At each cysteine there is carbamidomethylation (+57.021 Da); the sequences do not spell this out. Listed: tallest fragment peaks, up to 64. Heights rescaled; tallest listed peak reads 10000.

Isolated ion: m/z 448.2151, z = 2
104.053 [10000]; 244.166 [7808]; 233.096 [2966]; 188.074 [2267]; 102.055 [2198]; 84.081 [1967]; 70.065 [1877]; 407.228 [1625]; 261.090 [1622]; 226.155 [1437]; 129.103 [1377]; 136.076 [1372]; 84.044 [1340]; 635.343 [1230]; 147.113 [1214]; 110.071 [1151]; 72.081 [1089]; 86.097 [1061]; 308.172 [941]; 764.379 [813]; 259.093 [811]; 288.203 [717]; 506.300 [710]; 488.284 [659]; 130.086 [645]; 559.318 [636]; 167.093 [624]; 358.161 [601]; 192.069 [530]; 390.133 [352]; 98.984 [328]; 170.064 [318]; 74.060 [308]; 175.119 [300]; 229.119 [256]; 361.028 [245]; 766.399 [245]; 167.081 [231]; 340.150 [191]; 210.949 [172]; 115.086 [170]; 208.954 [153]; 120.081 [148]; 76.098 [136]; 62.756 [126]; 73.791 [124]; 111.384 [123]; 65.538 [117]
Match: MEEVYPK - near certain
Error: -0.1 ppm; Share of listed intensity explained: 80%; Cleavages seen: 6 of 6; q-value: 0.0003; Residues whose order the peaks leave open: none
Assignments:
ion	m/z
immonium P	70.065
immonium V	72.081
immonium E-H2O	84.044
immonium K-NH3	84.081
immonium E	102.055
immonium M	104.053
y1-H2O	129.103
y1-NH3	130.086
immonium Y	136.076
y1	147.113
y2-H2O	226.155
EV internal	229.119
a2	233.096
y2	244.166
EE internal	259.093
b2	261.090
EEV-H2O internal	340.150
EEV internal	358.161
b3	390.133
y3	407.228
y4-H2O	488.284
y4	506.300
y5	635.343
y6	764.379

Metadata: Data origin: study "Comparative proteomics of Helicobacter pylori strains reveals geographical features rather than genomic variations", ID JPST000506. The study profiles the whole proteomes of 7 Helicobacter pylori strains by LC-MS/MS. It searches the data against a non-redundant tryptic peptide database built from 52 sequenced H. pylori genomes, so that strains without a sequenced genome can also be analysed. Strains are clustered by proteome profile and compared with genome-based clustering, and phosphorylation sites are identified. Sample details: organism: Helicobacter pylori. The peptides result from digestion with trypsin.